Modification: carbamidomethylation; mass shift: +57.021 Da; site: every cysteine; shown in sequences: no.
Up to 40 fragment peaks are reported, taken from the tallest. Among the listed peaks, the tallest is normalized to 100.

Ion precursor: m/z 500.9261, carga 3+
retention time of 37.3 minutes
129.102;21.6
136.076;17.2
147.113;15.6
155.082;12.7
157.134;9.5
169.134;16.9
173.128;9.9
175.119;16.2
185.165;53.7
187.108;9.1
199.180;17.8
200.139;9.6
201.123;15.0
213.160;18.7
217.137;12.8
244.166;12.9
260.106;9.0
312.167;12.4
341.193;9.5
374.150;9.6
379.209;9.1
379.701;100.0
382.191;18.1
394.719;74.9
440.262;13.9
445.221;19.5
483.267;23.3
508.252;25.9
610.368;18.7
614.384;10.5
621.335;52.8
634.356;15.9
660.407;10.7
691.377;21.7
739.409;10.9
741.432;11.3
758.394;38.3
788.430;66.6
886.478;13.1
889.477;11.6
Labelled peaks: 147.113 = y1; 341.193 = y3; 440.262 = y4; 610.368 = y6; 739.409 = y7; 886.478 = y8; 621.335 = y11²⁺; 260.106 = b2; 374.150 = b3; 129.102 = y1-H2O
Putative IDs:
  MQNIQFEAVVGHK [99%]
PTMs: none; Molecular formula: C66H105N19O19S; Theoretical neutral mass: 1499.7555 Da; Matched intensity: 20%; Backbone bonds with an ion: 8 of 12; From protein: 17-beta-hydroxysteroid dehydrogenase 13 (HSD17B13, Q7Z5P4); Residues: 284-296; Organism: Homo sapiens
Probably co-isolated: LMHLEFGR, 2+, precursor 501.76. Ions: 175.119 = y1; 379.209 = y3; 382.191 = b3; 508.252 = y4; 758.394 = y6

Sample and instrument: The sample comes from Homo sapiens. The protease used was trypsin. These are HCD spectra acquired on Orbitrap Fusion Lumos.